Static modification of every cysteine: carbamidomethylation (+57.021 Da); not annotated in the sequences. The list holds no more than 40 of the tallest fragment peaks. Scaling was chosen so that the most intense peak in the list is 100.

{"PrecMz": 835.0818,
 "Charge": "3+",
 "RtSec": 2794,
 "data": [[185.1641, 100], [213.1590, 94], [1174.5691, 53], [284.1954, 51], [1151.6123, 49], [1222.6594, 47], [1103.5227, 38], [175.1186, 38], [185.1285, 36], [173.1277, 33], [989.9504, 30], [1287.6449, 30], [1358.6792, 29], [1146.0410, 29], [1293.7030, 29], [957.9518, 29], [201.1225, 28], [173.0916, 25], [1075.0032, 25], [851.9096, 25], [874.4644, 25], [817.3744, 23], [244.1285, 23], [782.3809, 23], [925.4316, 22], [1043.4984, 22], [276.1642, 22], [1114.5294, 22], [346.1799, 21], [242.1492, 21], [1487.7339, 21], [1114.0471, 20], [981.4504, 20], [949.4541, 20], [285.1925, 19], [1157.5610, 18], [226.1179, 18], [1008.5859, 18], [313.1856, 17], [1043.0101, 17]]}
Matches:
#1 VLAAGIEM[+15.9949]SQEALANDEIEREAK	confident, 99%
Elemental formula: C104H175N29O40S; Monoisotopic mass: 2502.2272 Da; Precursor mass error: -1.4 ppm; Explained intensity: 62%; Bond coverage: 12 of 22; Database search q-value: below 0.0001; From protein: Uncharacterized protein (PHATRDRAFT_45653, B7FYE8); Position in protein: 543-565; Protein's organism: Phaeodactylum tricornutum; Observed mass: 2502.224 Da
Peak annotations:
mz,ion
185.1285,LA internal
185.1641,a2
201.1225,y2-NH3
213.1590,b2
242.1492,AGI internal
284.1954,b3
313.1856,LAAG internal
851.9096,y15(2+)
874.4644,y7
925.4316,y16(2+)
957.9518,y17-CH4SO(2+)
981.4504,y17-NH3(2+)
989.9504,y17(2+)
1043.0101,y19-CH4SO(2+)
1075.0032,y19(2+)
1103.5227,y9
1114.0471,y21-CH4SO(2+)
1146.0410,y21(2+)
1174.5691,y10
1287.6449,y11
1358.6792,y12
1487.7339,y13

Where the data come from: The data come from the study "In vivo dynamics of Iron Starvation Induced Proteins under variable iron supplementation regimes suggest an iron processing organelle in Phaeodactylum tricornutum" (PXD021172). The biological material was derived from Phaeodactylum tricornutum. Recorded for this sample: material: cells. The digesting enzyme was trypsin. MS used: Q Exactive Plus.